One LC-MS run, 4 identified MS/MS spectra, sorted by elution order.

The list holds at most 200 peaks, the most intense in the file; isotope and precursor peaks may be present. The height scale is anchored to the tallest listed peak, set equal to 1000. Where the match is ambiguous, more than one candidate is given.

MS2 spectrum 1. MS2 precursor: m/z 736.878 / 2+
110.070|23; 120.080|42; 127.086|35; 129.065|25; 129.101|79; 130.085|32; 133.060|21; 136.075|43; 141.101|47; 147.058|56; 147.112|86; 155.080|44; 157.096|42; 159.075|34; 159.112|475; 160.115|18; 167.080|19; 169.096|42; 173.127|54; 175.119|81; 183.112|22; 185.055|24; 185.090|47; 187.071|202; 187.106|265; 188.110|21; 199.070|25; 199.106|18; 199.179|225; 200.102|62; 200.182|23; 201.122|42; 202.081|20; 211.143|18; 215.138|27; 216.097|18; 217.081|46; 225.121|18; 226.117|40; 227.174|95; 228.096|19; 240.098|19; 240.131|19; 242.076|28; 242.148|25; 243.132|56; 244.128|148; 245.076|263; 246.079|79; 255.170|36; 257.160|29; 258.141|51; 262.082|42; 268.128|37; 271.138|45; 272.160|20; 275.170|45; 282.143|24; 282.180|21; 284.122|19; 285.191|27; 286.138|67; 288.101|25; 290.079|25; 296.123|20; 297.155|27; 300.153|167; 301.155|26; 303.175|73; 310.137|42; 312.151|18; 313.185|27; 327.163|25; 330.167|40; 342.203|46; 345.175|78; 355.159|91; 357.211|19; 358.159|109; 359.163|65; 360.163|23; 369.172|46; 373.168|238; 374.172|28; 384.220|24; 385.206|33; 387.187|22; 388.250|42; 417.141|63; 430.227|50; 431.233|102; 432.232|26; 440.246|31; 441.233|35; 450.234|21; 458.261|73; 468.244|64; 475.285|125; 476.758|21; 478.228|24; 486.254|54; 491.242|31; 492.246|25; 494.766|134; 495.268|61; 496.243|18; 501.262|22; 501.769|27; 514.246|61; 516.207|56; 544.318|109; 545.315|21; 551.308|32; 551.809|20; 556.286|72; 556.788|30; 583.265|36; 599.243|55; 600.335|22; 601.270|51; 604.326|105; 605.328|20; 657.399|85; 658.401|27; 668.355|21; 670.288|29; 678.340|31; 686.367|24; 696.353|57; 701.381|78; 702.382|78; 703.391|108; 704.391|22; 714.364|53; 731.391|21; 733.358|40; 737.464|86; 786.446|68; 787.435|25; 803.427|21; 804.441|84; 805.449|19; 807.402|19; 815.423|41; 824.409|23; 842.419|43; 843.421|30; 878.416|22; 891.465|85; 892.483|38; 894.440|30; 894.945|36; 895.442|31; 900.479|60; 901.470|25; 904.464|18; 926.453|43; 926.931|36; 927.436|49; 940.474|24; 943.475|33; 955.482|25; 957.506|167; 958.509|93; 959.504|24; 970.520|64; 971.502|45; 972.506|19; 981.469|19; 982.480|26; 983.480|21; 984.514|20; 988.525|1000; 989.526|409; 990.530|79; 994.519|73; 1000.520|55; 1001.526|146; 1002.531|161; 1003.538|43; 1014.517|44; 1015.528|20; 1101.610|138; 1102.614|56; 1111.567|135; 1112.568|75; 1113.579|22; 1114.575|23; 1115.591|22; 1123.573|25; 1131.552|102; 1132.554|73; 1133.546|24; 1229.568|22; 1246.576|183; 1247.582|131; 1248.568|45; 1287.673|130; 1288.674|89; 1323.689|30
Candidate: LLDC[+71.0371]GNELLQQR 90%
Peak labels: 175.119 (y1), 303.175 (y2), 431.233 (y3), 544.318 (y4), 657.399 (y5), 786.446 (y6), 900.479 (y7), 957.506 (y8), 1131.552 (y9), 1246.576 (y10), 227.174 (b2), 342.203 (b3), 940.474 (y8-NH3), 670.288 (b6-NH3), 199.179 (a2), 200.182 (a2 iso1), 432.232 (y3 iso1), 658.401 (y5 iso1), 958.509 (y8 iso1), 959.504 (y8 iso2), 1132.554 (y9 iso1), 1247.582 (y10 iso1)
Likely also present: SVGELPSTVESLQK/2 at m/z 737.39, with 147.112 (y1), 187.106 (b2), 244.128 (b3), 275.170 (y2), 373.168 (b4), 388.250 (y3), 475.285 (y4), 486.254 (b5), 604.326 (y5), 703.391 (y6), 804.441 (y7), 988.525 (y9), 1101.610 (y10), 1287.673 (y12)

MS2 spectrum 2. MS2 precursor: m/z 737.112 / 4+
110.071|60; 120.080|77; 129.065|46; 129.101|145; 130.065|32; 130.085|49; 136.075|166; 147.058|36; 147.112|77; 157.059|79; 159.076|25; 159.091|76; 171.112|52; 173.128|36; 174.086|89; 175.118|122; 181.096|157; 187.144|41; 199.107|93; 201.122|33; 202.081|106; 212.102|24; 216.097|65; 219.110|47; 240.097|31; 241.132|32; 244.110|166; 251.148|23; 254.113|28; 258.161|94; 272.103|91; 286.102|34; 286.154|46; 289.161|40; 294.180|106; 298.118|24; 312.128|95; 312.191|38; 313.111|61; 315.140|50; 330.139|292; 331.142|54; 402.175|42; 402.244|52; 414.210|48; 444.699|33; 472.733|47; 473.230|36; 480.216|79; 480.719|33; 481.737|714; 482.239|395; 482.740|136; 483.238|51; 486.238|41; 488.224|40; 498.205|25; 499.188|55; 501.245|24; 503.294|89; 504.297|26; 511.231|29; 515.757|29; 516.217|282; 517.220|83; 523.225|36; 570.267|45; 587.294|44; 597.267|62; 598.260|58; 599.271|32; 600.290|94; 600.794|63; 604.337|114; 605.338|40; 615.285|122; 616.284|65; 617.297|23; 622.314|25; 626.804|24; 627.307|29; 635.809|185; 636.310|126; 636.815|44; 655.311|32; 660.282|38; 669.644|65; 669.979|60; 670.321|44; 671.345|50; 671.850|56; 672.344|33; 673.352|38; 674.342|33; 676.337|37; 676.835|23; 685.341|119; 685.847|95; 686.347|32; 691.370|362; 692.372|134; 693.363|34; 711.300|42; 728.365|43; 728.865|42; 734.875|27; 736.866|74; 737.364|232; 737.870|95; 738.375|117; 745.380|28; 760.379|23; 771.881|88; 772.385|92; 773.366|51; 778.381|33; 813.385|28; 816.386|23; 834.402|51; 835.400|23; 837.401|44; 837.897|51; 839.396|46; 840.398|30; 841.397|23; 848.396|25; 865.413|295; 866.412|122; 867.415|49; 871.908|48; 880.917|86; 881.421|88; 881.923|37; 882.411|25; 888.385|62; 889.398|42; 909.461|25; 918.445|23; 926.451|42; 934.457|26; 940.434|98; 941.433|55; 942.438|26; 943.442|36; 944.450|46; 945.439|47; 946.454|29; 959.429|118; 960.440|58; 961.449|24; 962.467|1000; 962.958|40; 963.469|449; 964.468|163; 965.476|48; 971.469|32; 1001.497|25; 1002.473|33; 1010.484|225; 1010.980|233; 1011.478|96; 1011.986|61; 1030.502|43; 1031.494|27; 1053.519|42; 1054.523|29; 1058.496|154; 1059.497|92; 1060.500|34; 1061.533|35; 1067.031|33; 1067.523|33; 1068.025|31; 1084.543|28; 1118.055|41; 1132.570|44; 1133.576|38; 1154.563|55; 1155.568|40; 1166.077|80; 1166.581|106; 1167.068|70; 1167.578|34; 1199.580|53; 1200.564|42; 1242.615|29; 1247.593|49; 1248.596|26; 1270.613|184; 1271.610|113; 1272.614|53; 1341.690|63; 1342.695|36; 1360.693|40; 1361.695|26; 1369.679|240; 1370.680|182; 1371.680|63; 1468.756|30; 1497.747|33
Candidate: NSQWVPTLPNSSHHLDAVPC[+71.0371]STTINR 90%
Peak labels: 175.118 (y1), 289.161 (y2), 402.244 (y3), 503.294 (y4), 604.337 (y5), 691.370 (y6), 865.413 (y7), 962.467 (y8), 481.737 (y8++), 1061.533 (y9), 1132.570 (y10), 1247.593 (y11), 1360.693 (y12), 1497.747 (y13), 1010.484 (y18++), 1067.031 (y19++), 1166.077 (y21++), 202.081 (b2), 330.139 (b3), 516.217 (b4), 615.285 (b5), 813.385 (b7), 673.352 (y6-H2O), 674.342 (y6-NH3), 848.396 (y7-NH3), 945.439 (y8-NH3), 472.733 (y8-H2O++), 312.128 (b3-H2O), 313.111 (b3-NH3), 498.205 (b4-H2O), 499.188 (b4-NH3), 598.260 (b5-NH3), 174.086 (a2), 488.224 (a4), 587.294 (a5), 171.112 (int AV), 181.096 (int PT-H2O), 199.107 (int PT), 212.102 (int PN), 216.097 (int SQ), 244.110 (int PC[+71.0371]-CO), 251.148 (int HL), 258.161 (int WV-CO), 272.103 (int PC[+71.0371]), 286.154 (int WV), 294.180 (int PTL-H2O), 312.191 (int PTL), 402.175 (int SQW), 414.210 (int QWV), 501.245 (int SQWV), 523.225 (int PNSSH), 660.282 (int PNSSHH), 110.071 (immonium H), 159.091 (immonium W), 331.142 (b3 iso1), 473.230 (y8-H2O++ iso1), 482.239 (y8++ iso1), 482.740 (y8++ iso2), 483.238 (y8++ iso3), 504.297 (y4 iso1), 517.220 (b4 iso1), 605.338 (y5 iso1), 616.284 (b5 iso1), 692.372 (y6 iso1), 866.412 (y7 iso1), 867.415 (y7 iso2), 963.469 (y8 iso1), 964.468 (y8 iso2), 965.476 (y8 iso3), 1010.980 (y18++ iso1), 1011.478 (y18++ iso2), 1011.986 (y18++ iso3), 1067.523 (y19++ iso1), 1068.025 (y19++ iso2), 1133.576 (y10 iso1), 1166.581 (y21++ iso1), 1248.596 (y11 iso1), 1361.695 (y12 iso1)

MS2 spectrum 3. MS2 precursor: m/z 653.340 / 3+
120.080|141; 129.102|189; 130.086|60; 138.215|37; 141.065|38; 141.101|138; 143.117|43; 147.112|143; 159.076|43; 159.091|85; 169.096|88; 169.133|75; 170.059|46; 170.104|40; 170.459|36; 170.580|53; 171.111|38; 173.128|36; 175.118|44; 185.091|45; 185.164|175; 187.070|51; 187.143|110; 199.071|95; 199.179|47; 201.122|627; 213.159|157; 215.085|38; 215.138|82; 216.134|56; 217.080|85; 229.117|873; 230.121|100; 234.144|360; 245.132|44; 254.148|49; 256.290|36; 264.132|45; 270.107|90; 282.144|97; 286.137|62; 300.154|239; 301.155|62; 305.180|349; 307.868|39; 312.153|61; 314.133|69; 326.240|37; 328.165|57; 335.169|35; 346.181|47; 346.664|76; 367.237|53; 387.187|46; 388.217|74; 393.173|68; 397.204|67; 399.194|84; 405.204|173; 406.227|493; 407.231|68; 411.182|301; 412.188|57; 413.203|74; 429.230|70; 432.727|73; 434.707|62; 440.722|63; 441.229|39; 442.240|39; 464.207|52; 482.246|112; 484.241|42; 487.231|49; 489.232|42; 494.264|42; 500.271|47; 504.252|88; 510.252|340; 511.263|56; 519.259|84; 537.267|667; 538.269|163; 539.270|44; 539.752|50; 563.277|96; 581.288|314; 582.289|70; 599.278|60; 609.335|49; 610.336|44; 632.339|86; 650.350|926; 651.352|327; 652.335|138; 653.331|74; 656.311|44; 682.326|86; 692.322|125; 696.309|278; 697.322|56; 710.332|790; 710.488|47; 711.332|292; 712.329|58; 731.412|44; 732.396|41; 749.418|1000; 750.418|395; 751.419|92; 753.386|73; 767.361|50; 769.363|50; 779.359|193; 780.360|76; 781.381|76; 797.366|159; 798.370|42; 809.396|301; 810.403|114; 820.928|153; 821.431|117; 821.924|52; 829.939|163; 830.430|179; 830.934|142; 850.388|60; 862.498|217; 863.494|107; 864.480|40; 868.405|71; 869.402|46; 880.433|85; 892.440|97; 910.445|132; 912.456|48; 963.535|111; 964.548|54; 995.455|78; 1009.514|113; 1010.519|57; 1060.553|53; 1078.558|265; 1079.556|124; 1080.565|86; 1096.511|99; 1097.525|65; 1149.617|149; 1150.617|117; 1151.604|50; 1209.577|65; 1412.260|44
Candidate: VEAPPSEVADTLVIMTASK 99%
Peak labels: 147.112 (y1), 234.144 (y2), 305.180 (y3), 406.227 (y4), 537.267 (y5), 650.350 (y6), 749.418 (y7), 862.498 (y8), 963.535 (y9), 1078.558 (y10), 1149.617 (y11), 829.939 (y16++), 229.117 (b2), 300.154 (b3), 397.204 (b4), 494.264 (b5), 581.288 (b6), 710.332 (b7), 809.396 (b8), 880.433 (b9), 995.455 (b10), 1096.511 (b11), 1209.577 (b12), 129.102 (y1-H2O), 130.086 (y1-NH3), 216.134 (y2-H2O), 388.217 (y4-H2O), 519.259 (y5-H2O), 632.339 (y6-H2O), 731.412 (y7-H2O), 732.396 (y7-NH3), 1060.553 (y10-H2O), 820.928 (y16-H2O++), 282.144 (b3-H2O), 563.277 (b6-H2O), 692.322 (b7-H2O), 201.122 (a2), 141.065 (int AS-H2O), 141.101 (int AP-CO), 143.117 (int VA-CO), 159.076 (int AS), 169.096 (int AP), 171.111 (int VA), 185.091 (int PS), 185.164 (int LV-CO), 187.070 (int AD), 187.143 (int TL-CO), 199.071 (int SE-H2O), 213.159 (int LV), 215.138 (int TL), 217.080 (int SE), 245.132 (int IM), 286.137 (int VAD), 314.133 (int PSE), 326.240 (int LVI), 387.187 (int SEVA), 411.182 (int PPSE), 413.203 (int PSEV), 429.230 (int DTLV), 484.241 (int PSEVA), 510.252 (int PPSEV), 230.121 (b2 iso1), 301.155 (b3 iso1), 407.231 (y4 iso1), 412.188 (int PPSE iso1), 538.269 (y5 iso1), 539.270 (y5 iso2), 582.289 (b6 iso1), 651.352 (y6 iso1), 711.332 (b7 iso1), 712.329 (b7 iso2), 750.418 (y7 iso1), 751.419 (y7 iso2), 810.403 (b8 iso1), 821.431 (y16-H2O++ iso1), 863.494 (y8 iso1), 1079.556 (y10 iso1), 1080.565 (y10 iso2), 1150.617 (y11 iso1)

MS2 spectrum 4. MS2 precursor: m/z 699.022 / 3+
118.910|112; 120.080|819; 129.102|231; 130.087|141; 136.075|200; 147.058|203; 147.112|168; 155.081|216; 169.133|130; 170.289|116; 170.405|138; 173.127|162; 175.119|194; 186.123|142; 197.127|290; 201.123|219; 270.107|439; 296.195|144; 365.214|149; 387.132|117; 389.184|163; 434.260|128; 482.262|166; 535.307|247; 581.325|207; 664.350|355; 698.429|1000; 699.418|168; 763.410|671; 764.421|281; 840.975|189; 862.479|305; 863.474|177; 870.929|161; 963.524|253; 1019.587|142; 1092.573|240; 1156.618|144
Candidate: VADPVVTFC[+71.0371]ETVVETSSLK 90%
Peak labels: 147.112 (y1), 434.260 (y4), 535.307 (y5), 664.350 (y6), 763.410 (y7), 862.479 (y8), 963.524 (y9), 1092.573 (y10), 482.262 (b5), 581.325 (b6), 129.102 (y1-H2O), 130.087 (y1-NH3), 169.133 (int PV-CO), 173.127 (int VT-CO), 197.127 (int PV), 201.123 (int VT), 296.195 (int PVV), 120.080 (immonium F)

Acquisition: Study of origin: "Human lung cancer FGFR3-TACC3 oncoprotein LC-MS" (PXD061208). The analysed material came from Homo sapiens. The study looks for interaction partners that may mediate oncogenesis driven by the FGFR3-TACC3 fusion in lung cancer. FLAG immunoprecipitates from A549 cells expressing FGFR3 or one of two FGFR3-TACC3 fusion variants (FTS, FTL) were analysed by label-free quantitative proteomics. RIPA lysis, anti-FLAG M2 bead immunoprecipitation, FASP trypsin digestion; nanoLC (C18, 60 min gradient) on Orbitrap Exploris 480 with FAIMS (-40/-60 V), DDA HCD, label-free. Sample details: strain: A549; material: cell lysate immunoprecipitate; extract: anti-FLAG immunoprecipitation. The digesting enzyme was trypsin. Which instrument and fragmentation? Orbitrap Exploris 480 and HCD.